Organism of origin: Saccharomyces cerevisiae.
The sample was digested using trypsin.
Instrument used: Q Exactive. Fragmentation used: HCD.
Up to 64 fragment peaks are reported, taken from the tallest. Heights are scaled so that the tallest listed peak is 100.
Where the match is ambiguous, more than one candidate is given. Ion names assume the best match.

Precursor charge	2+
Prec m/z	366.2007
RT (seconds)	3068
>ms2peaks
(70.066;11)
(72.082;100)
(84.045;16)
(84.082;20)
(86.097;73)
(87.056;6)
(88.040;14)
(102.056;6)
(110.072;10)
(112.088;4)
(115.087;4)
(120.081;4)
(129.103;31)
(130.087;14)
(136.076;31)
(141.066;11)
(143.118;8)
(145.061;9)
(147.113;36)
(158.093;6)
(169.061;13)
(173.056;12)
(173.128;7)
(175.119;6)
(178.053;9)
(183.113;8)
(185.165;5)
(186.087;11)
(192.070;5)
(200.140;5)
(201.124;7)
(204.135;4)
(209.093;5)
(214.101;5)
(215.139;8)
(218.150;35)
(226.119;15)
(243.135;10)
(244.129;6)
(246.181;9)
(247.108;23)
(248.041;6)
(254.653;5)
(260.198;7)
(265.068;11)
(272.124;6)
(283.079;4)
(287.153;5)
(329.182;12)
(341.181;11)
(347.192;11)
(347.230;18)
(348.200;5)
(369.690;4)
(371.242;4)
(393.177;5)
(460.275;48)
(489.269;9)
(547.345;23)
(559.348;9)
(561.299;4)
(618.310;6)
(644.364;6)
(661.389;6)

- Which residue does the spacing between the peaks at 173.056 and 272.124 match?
  For a gap of 99.068, the match is valine (V), with residue mass 99.068.

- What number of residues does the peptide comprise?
  The peptide is 7 residues long.

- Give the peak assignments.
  [(147.113, "y1 +K"), (218.150, "y2 +A"), (347.192, "y3 +E"), (460.275, "y4 +I"), (559.348, "y5 +V"), (173.056, "b2 +DG"), (272.124, "b3 +V"), (129.103, "y1-18"), (130.087, "y1-17"), (200.140, "y2-18"), (201.124, "y2-17"), (329.182, "y3-18"), (88.040, "a1"), (145.061, "a2"), (244.129, "a3"), (215.139, "int. IE-28"), (243.135, "int. IE"), (72.082, "Imm-V"), (84.045, "Imm-E-18"), (84.082, "Imm-K-17"), (86.097, "Imm-L/I"), (102.056, "Imm-E")]

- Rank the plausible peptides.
  DGVIEAK (confidence 0.98)

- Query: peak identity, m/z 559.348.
  m/z 559.348 = y5; the last 5 residues (VIEAK), charge 1+.

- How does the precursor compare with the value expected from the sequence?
  Compared with the calculated m/z (366.2003), the error amounts to +1.0 ppm.